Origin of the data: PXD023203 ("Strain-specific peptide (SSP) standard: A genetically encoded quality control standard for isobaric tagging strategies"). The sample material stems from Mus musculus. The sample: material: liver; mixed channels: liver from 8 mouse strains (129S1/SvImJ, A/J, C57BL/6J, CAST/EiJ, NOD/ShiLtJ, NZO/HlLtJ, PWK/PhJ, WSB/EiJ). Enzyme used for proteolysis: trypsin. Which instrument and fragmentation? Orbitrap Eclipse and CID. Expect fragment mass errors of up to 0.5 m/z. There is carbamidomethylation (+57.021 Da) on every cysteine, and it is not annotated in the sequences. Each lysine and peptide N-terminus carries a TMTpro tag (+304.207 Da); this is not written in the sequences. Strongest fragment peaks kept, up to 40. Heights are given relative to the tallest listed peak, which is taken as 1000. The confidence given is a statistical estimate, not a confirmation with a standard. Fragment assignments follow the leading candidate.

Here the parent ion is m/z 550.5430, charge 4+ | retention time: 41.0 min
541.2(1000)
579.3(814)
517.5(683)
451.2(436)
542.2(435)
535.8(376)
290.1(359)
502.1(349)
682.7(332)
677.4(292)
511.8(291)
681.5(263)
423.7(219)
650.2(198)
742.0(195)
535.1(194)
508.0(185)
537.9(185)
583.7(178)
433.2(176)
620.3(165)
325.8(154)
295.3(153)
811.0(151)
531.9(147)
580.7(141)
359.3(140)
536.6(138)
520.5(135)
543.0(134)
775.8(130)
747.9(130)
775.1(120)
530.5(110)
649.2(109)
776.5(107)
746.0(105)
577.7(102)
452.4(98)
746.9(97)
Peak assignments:
y2^2 290.1
y3^2 325.8
b1 433.2
y1 451.2
b7-18^2 535.8
y2 579.3
y7^2 620.3
y8^2 677.4
b9^2 682.7
y9^2 742.0
b10^2 775.8
b11^2 811.0
Top hit: QVGQENQM(+15.99)QWAQK, probability 0.99
Precursor mass error: +1.3 ppm; Explained intensity: 37%; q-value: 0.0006; Order not shown by the fragments: V2-Q4, Q7-Q9